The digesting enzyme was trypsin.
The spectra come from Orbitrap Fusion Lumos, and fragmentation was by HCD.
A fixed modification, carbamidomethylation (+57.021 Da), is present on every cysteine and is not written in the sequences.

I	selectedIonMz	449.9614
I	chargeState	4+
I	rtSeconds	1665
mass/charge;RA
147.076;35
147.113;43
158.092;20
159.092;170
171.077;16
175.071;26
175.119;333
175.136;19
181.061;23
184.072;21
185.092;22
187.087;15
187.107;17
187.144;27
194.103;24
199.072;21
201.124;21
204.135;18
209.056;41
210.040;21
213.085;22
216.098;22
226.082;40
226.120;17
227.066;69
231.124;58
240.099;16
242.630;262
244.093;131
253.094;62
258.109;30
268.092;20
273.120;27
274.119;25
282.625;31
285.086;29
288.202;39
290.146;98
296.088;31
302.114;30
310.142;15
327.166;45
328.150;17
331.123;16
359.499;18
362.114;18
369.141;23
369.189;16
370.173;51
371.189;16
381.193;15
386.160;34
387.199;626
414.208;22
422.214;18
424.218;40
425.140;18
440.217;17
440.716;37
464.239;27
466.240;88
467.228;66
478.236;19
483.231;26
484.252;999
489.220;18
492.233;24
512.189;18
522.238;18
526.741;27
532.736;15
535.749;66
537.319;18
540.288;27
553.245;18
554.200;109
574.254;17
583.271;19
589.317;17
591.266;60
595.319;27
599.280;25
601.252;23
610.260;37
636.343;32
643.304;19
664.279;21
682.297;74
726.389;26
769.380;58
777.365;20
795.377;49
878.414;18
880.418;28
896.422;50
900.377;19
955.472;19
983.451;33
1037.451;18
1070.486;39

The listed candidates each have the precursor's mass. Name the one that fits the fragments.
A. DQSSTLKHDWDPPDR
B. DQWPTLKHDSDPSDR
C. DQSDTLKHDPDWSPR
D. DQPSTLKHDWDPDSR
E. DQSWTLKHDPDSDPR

Option A: DQSSTLKHDWDPPDR.

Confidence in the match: 99%
Peaks accounted for:
int(SS-CO): 147.076
y1-NH3: 158.092
W immonium: 159.092
int(SS): 175.071
y1: 175.119
int(DP-CO): 185.092
y3^2: 194.103
int(DP): 213.085
a2: 216.098
b2-H2O: 226.082
b2-NH3: 227.066
y4^2: 242.630
b2: 244.093
int(HD): 253.094
y2-NH3: 273.120
int(DW-CO): 274.119
y2: 290.146
int(DW): 302.114
int(DPP): 310.142
b3: 331.123
y3-H2O: 369.189
y3-NH3: 370.173
y3: 387.199
b8-H2O^2: 440.217
b8-NH3^2: 440.716
y4-H2O: 466.240
y4-NH3: 467.228
y4: 484.252
int(HDWD): 554.200
y9^2: 583.271
b10-NH3^2: 591.266
y5: 599.280
y13^2: 777.365
b8-NH3: 880.418
y7: 900.377
y8: 1037.451